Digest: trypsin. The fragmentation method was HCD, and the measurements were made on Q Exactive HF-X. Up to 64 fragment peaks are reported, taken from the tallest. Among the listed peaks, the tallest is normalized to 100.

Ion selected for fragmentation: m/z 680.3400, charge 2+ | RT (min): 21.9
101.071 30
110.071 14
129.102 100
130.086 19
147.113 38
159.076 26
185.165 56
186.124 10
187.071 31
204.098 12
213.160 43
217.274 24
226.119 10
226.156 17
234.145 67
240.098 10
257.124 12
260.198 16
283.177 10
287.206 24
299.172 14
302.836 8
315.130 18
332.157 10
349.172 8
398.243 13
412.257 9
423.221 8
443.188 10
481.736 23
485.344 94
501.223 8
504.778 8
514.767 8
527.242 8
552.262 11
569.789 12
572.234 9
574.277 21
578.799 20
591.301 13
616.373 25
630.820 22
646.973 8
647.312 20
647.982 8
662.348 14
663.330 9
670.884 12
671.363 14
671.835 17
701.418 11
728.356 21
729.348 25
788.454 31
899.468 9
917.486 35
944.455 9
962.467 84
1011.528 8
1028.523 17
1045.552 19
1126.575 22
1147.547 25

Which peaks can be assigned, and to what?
[(147.113, "y1 +K"), (260.198, "y2 +I"), (485.344, "y4 +PK"), (701.418, "y6 +TD"), (788.454, "y7 +S"), (917.486, "y8 +E"), (1045.552, "y9 +Q"), (187.071, "b2 +DA"), (315.130, "b3 +Q"), (443.188, "b4 +Q"), (572.234, "b5 +E"), (129.102, "y1-H2O"), (130.086, "y1-NH3"), (1028.523, "y9-NH3"), (514.767, "y9-NH3²⁺"), (578.799, "y10-NH3²⁺"), (159.076, "a2"), (101.071, "imm(Q)")]

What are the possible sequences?
#1 DAQQESTDPKIK (prob. 0.99)
Further peaks fit a co-eluting peptide: VLGQPHHELDSK, charge 2, m/z 680.35; its peaks: b2 213.160, y2 234.145, y3 349.172, b4 398.243, y5 591.301, y6 728.356, y8 962.467, y10 1147.547